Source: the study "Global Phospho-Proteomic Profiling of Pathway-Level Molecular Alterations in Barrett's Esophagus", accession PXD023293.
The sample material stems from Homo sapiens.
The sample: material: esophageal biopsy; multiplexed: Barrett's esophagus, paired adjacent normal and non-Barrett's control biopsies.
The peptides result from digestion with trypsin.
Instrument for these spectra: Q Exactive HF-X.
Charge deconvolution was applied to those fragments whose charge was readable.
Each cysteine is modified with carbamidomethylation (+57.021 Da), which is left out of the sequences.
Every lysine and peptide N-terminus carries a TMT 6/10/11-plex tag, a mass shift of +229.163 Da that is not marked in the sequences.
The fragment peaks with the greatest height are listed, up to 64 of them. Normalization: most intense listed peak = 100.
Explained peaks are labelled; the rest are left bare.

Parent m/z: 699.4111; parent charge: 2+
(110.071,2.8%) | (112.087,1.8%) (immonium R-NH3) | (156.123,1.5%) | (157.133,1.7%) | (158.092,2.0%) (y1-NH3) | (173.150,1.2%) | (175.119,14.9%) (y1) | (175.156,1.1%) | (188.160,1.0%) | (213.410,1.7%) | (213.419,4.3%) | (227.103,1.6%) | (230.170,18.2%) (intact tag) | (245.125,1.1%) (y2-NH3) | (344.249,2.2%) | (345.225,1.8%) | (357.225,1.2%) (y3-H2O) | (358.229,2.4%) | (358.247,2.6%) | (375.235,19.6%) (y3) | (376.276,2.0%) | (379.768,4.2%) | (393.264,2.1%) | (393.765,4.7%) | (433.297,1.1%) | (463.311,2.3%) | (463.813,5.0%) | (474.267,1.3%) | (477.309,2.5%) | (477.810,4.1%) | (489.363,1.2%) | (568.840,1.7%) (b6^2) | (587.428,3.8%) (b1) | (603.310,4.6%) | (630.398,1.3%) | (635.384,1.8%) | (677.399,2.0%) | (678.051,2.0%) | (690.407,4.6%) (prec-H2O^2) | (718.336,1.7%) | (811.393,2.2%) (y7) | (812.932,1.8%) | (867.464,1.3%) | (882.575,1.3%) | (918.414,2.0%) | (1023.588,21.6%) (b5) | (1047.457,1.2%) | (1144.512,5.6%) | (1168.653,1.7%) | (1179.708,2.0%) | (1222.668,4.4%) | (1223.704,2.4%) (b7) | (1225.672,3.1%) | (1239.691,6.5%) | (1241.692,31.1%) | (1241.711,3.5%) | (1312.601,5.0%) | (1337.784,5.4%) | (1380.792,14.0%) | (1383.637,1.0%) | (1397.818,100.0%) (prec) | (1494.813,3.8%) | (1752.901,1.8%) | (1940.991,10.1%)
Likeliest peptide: KYGTDLSR
Confidence in the match: 0.90
Other possibilities: none close
PTMs: only the fixed ones | Intensity explained: 53% | Backbone bonds with an ion: 4 of 7 | Protein: Sodium/potassium-transporting ATPase subunit alpha-1 (ATP1A1, P05023) | Residues: 54-61 | Taxon: Homo sapiens | Residues whose order the peaks leave open: Y2-D5